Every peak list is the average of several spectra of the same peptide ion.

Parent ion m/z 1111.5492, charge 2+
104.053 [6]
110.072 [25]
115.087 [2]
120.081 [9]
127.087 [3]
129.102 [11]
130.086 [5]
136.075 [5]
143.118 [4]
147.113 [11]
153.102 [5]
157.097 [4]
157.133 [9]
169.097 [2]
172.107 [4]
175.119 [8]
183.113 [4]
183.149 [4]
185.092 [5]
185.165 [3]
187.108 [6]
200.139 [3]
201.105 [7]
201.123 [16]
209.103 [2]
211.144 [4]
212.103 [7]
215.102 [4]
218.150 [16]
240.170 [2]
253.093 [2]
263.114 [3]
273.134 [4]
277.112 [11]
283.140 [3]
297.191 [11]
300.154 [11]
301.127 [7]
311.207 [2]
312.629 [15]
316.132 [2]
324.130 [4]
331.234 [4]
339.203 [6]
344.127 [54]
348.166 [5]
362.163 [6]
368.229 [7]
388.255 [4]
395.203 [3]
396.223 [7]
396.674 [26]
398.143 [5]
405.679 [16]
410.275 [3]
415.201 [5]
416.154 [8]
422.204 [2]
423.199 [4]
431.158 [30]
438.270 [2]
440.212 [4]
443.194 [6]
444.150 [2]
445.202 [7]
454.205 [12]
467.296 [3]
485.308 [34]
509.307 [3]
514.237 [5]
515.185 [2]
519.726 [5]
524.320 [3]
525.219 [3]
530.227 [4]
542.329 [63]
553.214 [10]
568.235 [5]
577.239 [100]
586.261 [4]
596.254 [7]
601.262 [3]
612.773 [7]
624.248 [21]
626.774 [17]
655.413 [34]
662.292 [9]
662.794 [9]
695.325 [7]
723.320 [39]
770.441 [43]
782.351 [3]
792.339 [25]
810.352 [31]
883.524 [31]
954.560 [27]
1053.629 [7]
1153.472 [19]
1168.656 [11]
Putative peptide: HYDHAVSPM(+15.99)DVALDIGPGLAK, confident, 99%
Formula: C98H152N26O31S; Calculated mass: 2221.0838 Da; Share of listed intensity explained: 54%; Cleavages seen: 18 of 20
Peak assignments:
mz,ion
147.113,y1
218.150,y2
331.234,y3
388.255,y4
485.308,y5
542.329,y6
655.413,y7
770.441,y8
883.524,y9
954.560,y10
1053.629,y11
1168.656,y12
301.127,b2
416.154,b3
553.214,b4
624.248,b5
723.320,b6
810.352,b7
129.102,y1-H2O
130.086,y1-NH3
200.139,y2-H2O
201.123,y2-NH3
398.143,b3-H2O
792.339,b7-H2O
273.134,a2
525.219,a4
596.254,a5
695.325,a6
782.351,a7
157.097,int. SP-CO
169.097,int. VS-H2O
185.092,int. SP
187.108,int. VS
209.103,int. HA
212.103,int. GPG
215.102,int. DV
253.093,int. DH
300.154,int. ALD
324.130,int. DHA
339.203,int. PGLA
395.203,int. HAVS
423.199,int. DHAV
530.227,int. PM(+15.99)DVA
104.053,immonium M
110.072,immonium H
136.075,immonium Y

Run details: organism=Escherichia coli. Fragmentation technique: HCD.